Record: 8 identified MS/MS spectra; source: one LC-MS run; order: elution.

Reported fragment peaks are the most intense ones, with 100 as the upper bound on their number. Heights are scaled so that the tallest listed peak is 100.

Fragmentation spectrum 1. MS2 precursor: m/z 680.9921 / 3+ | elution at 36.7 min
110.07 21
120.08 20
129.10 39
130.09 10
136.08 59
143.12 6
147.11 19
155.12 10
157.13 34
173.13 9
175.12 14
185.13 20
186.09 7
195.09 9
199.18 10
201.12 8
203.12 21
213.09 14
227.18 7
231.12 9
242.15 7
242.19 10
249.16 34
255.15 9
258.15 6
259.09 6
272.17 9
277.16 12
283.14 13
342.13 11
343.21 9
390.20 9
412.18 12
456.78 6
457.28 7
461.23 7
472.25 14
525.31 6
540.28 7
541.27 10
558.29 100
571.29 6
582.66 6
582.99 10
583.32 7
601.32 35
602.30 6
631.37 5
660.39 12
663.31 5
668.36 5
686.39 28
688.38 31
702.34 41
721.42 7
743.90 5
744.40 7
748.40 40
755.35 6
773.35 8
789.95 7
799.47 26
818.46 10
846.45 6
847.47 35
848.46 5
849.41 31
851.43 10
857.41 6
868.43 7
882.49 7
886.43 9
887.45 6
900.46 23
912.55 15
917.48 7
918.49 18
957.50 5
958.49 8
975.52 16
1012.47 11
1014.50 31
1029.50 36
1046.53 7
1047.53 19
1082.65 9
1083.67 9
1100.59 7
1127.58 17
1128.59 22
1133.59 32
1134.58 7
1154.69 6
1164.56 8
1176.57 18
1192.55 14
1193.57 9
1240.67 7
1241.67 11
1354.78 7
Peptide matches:
1) RPLGTYPDEYFTEEAPR (confidence 0.99)
Peak assignments: imm F at 120.08, imm Y at 136.08, y1 at 175.12, y2-NH3 at 255.15, y2 at 272.17, int. PDE at 342.13, y3 at 343.21, y4 at 472.25, b5 at 525.31, a6 at 660.39, b6 at 688.38, y6 at 702.34, y7 at 849.41, b8 at 900.46, y8 at 1012.47, b9 at 1029.50, a10 at 1164.56, b10 at 1192.55
Probably co-isolated: YLQGHSSIAGLLLKPANEK, charge 3, m/z 680.38; its peaks: y1 at 147.11, b2 at 277.16, y3 at 390.20, y4 at 461.23, y5 at 558.29, y6 at 686.39, b7 at 773.35, y7 at 799.47, y8 at 912.55, b10 at 1014.50, b11 at 1127.58, b12 at 1240.67

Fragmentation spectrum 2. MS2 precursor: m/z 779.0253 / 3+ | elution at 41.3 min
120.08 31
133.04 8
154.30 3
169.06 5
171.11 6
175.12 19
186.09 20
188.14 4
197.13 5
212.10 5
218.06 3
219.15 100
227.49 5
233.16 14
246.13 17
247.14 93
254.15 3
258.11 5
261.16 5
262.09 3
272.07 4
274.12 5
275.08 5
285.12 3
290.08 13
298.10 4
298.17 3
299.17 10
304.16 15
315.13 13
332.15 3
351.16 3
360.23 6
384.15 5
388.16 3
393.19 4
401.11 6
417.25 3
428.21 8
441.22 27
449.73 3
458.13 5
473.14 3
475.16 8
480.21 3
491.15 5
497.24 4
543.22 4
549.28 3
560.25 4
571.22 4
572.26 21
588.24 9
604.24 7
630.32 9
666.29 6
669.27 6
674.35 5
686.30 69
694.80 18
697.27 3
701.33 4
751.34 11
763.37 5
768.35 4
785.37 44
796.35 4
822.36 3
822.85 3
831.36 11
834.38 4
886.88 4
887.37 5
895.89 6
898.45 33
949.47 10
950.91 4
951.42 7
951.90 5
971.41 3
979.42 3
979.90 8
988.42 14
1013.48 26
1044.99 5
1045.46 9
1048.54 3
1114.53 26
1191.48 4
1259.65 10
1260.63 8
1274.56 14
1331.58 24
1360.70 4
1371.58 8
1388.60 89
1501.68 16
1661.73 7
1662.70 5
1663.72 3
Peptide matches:
1) VFIGQEC[Carbamidomethyl]IGGC[Carbamidomethyl]TDLVNMHER (confidence 0.99)
Peak assignments: imm F at 120.08, imm C(cam) at 133.04, int. IG at 171.11, y1 at 175.12, int. GQ at 186.09, y3-H2O^2 at 212.10, a2 at 219.15, int. FI-CO at 233.16, int. C[Carbamidomethyl]I-CO at 246.13, b2 at 247.14, int. QE at 258.11, int. FI at 261.16, int. C[Carbamidomethyl]T at 262.09, int. EC[Carbamidomethyl]-H2O at 272.07, int. C[Carbamidomethyl]I at 274.12, int. GGC[Carbamidomethyl] at 275.08, int. EC[Carbamidomethyl] at 290.08, int. IGQ at 299.17, y2 at 304.16, int. GQE at 315.13, b3 at 360.23, int. C[Carbamidomethyl]IGG at 388.16, y6^2 at 393.19, b4 at 417.25, int. IGQE at 428.21, y3 at 441.22, y7^2 at 449.73, int. GQEC[Carbamidomethyl] at 475.16, y4 at 572.26, y11^2 at 666.29, y5-NH3 at 669.27, b6 at 674.35, y5 at 686.30, y12^2 at 694.80, y13^2 at 751.34, y6-NH3 at 768.35, y6 at 785.37, y14-H2O^2 at 822.36, y14-NH3^2 at 822.85, y14^2 at 831.36, b7 at 834.38, y15-H2O^2 at 886.88, y15-NH3^2 at 887.37, y15^2 at 895.89, y7 at 898.45, y16-H2O^2 at 950.91, y16-H2O^2 isotope at 951.42, y17-H2O^2 at 979.42, y17-NH3^2 at 979.90, y17^2 at 988.42, y8 at 1013.48, y9 at 1114.53, y10 at 1274.56, y11 at 1331.58, y12-NH3 at 1371.58, y12 at 1388.60, y13 at 1501.68, y14 at 1661.73

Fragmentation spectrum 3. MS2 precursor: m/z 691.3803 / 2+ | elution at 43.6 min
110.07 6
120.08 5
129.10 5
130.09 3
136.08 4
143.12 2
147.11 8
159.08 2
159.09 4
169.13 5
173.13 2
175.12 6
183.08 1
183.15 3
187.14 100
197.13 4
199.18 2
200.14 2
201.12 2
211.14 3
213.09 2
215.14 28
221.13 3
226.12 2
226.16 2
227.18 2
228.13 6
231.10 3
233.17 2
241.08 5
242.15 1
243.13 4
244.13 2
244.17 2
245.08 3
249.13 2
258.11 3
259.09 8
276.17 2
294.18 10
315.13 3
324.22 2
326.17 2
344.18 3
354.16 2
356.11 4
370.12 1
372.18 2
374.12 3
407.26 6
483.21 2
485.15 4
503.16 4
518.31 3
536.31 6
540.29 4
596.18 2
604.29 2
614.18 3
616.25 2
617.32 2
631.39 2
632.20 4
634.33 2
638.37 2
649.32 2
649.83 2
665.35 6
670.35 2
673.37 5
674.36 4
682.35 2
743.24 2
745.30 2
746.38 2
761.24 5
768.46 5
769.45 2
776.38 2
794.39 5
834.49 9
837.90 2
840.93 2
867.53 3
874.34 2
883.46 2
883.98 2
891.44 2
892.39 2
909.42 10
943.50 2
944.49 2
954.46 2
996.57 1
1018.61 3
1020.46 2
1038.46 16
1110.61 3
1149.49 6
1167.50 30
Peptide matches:
1) SALNEVHLVLMR (confidence 0.90)
Species: Bos taurus
Peak assignments: imm H at 110.07, b2 at 159.08, y1 at 175.12, a3 at 244.17, y4 at 518.31, y5 at 631.39, y6 at 768.46, y7 at 867.53, y8 at 996.57, y9 at 1110.61
Probably co-isolated: TLEEDEEELFK, charge 2, m/z 691.32; its peaks: y1 at 147.11, b2 at 215.14, y2 at 294.18, b3 at 344.18, y3 at 407.26, y4 at 536.31, y5 at 665.35, y6 at 794.39, y7 at 909.42, y8 at 1038.46, y9 at 1167.50

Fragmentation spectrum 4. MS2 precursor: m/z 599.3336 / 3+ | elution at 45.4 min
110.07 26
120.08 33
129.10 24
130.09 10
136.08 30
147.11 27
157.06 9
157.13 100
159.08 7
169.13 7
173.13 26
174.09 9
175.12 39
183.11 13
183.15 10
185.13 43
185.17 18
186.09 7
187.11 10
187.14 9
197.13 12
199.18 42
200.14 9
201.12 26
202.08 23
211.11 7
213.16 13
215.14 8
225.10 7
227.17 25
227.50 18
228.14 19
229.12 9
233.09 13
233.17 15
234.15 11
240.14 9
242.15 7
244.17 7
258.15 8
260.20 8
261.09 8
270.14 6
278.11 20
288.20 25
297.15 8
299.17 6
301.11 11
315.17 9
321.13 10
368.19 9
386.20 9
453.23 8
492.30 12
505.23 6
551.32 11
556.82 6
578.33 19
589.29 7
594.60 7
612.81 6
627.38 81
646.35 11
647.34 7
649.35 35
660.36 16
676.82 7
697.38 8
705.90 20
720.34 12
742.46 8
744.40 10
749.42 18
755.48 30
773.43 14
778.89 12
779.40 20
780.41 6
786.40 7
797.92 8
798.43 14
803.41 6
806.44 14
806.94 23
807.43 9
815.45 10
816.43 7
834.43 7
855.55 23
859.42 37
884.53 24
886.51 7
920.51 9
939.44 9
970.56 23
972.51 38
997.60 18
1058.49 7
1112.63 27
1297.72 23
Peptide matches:
1) ALNSLGQDLEKPLELR (confidence 0.99)
Species: Bos taurus
Peak assignments: a2 at 157.13, y1 at 175.12, b2 at 185.13, int. SLG-H2O at 240.14, int. SLG at 258.15, y2 at 288.20, int. LNS-H2O at 297.15, b3 at 299.17, int. GQD at 301.11, int. LNS at 315.17, b4-H2O at 368.19, b4 at 386.20, y9^2 at 556.82, y5 at 627.38, y11^2 at 649.35, y12-NH3^2 at 697.38, y12^2 at 705.90, y13^2 at 749.42, y6 at 755.48, y14-NH3^2 at 797.92, y14^2 at 806.44, y14^2 isotope at 806.94, y7 at 884.53, y8 at 997.60, y9 at 1112.63, y11 at 1297.72

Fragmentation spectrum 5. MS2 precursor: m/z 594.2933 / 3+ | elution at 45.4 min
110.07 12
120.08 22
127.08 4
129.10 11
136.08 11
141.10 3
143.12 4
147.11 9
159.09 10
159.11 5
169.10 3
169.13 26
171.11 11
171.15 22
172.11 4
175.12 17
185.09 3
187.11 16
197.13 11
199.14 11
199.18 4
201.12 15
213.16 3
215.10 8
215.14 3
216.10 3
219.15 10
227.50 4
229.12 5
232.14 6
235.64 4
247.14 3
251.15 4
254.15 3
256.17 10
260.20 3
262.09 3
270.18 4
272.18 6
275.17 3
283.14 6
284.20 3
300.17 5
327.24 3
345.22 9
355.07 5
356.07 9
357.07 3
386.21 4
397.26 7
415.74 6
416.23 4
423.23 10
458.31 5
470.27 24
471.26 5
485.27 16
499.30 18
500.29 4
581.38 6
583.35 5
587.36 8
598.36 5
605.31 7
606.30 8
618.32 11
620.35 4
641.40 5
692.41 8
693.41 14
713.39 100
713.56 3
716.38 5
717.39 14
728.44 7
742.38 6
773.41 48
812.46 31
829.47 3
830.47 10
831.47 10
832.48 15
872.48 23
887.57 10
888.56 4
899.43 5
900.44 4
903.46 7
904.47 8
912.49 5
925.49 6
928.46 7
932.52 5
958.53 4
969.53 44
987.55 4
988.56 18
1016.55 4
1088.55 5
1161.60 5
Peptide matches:
1) VSMSSQNDGFFAIHLK (confidence 0.90)
Species: Bos taurus
Peak assignments: imm H at 110.07, imm F at 120.08, y1-H2O at 129.10, y1 at 147.11, a2 at 159.11, b2-H2O at 169.10, b2 at 187.11, y2 at 260.20, y3 at 397.26, y5 at 581.38, y6 at 728.44, y8 at 932.52, y10 at 1161.60

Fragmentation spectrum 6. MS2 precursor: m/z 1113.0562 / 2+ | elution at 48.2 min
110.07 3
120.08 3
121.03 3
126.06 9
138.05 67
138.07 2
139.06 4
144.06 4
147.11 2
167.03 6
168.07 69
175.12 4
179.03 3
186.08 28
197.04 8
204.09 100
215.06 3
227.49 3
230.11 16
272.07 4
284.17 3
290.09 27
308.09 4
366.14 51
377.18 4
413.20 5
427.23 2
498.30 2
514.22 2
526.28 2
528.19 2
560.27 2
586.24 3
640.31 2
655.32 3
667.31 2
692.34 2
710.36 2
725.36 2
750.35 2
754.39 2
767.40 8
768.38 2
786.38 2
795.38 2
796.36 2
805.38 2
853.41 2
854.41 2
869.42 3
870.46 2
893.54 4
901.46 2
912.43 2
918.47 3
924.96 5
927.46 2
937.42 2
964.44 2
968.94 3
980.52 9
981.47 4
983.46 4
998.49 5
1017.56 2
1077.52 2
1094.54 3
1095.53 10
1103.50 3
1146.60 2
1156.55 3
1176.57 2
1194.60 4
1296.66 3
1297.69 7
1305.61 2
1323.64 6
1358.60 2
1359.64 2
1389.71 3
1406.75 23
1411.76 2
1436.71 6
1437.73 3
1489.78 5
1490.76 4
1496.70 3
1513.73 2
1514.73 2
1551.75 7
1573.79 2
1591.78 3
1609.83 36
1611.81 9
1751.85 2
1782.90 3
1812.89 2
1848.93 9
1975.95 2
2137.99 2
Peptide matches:
1) TQFPSLDIEVDGGVGPDTIHK (confidence 0.90)
Species: Bos taurus
Peak assignments: imm H at 110.07, imm F at 120.08, y1 at 147.11, b2 at 230.11, y2 at 284.17, b3 at 377.18, y4 at 498.30, y14-NH3^2 at 710.36, y7 at 767.40, y18^2 at 924.96, y10 at 980.52, y19^2 at 998.49, y11-H2O at 1077.52, y11 at 1095.53, y12-H2O at 1176.57, y12 at 1194.60, y13-H2O at 1305.61, y13 at 1323.64, b13 at 1359.64, y14 at 1436.71, y15 at 1551.75, y17 at 1751.85, y18 at 1848.93

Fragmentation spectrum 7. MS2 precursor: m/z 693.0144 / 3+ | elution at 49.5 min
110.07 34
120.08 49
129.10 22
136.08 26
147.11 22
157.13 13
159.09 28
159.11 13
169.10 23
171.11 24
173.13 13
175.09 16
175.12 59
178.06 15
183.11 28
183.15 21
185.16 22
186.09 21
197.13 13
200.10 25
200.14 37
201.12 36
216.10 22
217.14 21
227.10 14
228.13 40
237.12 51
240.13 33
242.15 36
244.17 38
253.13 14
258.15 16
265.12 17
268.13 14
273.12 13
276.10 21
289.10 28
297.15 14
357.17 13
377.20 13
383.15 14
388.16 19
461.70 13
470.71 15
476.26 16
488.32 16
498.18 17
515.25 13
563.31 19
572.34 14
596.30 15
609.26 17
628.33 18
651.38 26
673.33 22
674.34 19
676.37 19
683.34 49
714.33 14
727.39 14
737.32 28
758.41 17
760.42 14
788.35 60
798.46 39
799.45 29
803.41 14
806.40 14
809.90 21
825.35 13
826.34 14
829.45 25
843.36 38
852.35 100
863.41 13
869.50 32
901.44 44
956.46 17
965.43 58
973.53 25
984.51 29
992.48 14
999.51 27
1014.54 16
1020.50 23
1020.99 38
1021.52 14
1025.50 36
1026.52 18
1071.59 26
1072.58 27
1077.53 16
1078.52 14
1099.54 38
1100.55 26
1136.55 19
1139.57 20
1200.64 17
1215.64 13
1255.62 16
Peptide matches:
1) LSLQDAVSQGLIDQDM[Oxidation]ATR (confidence 0.99)
Species: Bos taurus
Peak assignments: a2 at 173.13, y1 at 175.12, b2-H2O at 183.11, b2 at 201.12, y5 at 609.26, b6 at 628.33, y6-CH4SO at 673.33, b7 at 727.39, y6 at 737.32, y7-CH4SO at 788.35, y7 at 852.35, y8 at 965.43, b10 at 999.51, y9 at 1078.52

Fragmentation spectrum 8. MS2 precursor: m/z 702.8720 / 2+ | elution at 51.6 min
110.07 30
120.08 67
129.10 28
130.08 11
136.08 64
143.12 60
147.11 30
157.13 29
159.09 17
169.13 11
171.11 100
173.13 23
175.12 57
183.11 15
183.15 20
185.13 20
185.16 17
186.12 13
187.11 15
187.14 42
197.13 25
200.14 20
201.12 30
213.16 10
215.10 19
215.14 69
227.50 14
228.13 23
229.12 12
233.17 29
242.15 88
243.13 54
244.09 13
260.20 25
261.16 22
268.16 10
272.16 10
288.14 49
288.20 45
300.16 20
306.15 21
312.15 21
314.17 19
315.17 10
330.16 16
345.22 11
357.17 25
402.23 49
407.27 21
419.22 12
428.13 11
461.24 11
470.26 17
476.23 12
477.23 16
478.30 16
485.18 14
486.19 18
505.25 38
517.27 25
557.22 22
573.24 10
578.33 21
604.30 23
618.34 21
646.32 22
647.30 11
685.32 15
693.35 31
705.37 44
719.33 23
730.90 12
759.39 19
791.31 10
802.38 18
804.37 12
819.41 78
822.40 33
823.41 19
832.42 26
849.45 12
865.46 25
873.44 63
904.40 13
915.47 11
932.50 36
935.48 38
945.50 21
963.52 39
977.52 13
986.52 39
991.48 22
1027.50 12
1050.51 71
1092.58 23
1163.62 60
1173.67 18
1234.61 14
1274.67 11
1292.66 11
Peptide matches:
1) GLALDLEDGNFIK (confidence 0.99)
Species: Bos taurus
Peak assignments: imm F at 120.08, y1-H2O at 129.10, y1-NH3 at 130.08, a2 at 143.12, y1 at 147.11, b2 at 171.11, b3 at 242.15, y2 at 260.20, int. ALD at 300.16, y3 at 407.27, b5 at 470.26, y5 at 578.33, y6 at 693.35, y7-H2O at 804.37, y7 at 822.40, y8 at 935.48, y9 at 1050.51, y11 at 1234.61
Probably co-isolated: GTFLINLEGGDIR, charge 2, m/z 702.88; its peaks: y1 at 175.12, y2 at 288.20, b3 at 306.15, y6 at 646.32, y7 at 759.39, y8 at 873.44, b9 at 945.50, y9 at 986.52

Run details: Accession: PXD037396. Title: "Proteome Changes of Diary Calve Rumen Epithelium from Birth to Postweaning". The sample is from Bos taurus. Sample conditions: strain: Holstein; material: rumen epithelium. Digestion was done with trypsin. Acquisition: HCD on Q Exactive HF.